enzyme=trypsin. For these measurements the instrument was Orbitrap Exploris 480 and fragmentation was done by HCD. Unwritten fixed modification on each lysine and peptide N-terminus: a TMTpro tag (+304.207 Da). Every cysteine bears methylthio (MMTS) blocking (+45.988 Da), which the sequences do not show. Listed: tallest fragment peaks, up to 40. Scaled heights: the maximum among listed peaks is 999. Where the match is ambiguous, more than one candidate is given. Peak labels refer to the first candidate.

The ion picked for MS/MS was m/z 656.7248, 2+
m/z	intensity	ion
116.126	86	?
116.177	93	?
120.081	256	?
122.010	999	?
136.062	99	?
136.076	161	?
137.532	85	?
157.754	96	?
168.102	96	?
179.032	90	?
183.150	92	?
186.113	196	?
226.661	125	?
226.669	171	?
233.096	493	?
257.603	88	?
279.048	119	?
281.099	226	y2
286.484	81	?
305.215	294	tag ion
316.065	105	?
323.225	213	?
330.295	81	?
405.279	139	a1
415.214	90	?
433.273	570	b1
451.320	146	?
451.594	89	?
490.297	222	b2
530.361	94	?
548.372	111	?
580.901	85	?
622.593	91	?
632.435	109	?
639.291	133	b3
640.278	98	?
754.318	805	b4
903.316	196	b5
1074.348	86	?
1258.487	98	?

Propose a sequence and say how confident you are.
1. QGCDCECL | 0.99

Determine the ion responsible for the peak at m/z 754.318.
m/z 754.318 corresponds to b4, i.e. the first 4 residues (QGCD), charge 1+.

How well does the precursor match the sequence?
The theoretical m/z is 656.7283, which gives an error of -5.3 ppm.

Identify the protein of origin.
14 kDa phosphohistidine phosphatase (PHPT1, Q9NRX4), residues 67 to 74.